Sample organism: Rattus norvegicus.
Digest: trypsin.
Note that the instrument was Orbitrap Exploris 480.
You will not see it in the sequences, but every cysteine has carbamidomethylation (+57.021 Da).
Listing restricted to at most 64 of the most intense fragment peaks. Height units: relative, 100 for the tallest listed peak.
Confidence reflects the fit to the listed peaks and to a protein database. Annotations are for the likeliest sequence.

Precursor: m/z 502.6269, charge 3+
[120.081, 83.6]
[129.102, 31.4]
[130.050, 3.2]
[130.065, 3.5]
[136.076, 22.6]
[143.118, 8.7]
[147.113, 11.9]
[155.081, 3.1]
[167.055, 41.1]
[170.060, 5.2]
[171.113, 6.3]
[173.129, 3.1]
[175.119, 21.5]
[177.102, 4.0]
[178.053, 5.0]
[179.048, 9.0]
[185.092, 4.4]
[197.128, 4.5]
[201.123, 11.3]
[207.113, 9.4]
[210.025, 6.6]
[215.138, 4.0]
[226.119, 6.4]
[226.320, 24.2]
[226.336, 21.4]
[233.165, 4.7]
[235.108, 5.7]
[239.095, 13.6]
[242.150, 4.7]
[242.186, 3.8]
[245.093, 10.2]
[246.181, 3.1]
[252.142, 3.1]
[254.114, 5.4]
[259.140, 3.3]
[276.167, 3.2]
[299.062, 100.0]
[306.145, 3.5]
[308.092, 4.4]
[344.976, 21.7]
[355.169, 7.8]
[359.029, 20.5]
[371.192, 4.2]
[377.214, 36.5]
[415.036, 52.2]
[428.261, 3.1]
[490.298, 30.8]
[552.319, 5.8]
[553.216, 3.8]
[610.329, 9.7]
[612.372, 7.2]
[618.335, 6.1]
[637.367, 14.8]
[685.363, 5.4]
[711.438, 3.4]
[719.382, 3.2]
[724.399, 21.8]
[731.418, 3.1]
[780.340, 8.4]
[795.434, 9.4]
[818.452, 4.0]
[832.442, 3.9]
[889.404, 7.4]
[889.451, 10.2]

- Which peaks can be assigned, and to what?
  120.081 (imm F); 175.119 (y1); 233.165 (b4-H2O²⁺); 242.186 (b2); 259.140 (y2-NH3); 276.167 (y2); 306.145 (int(ASF)); 371.192 (int(LQE)); 377.214 (y3); 490.298 (y4); 612.372 (b5); 637.367 (y5); 711.438 (b6); 724.399 (y6); 795.434 (y7)

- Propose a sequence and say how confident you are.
  1. LKLQEVASFITTR | very high

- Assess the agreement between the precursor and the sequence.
  theoretical_mz=502.6277; error=-1.6 ppm.

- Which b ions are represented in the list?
  b2, b5 and b6.

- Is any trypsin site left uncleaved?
  Number missed: 1, directly after K2.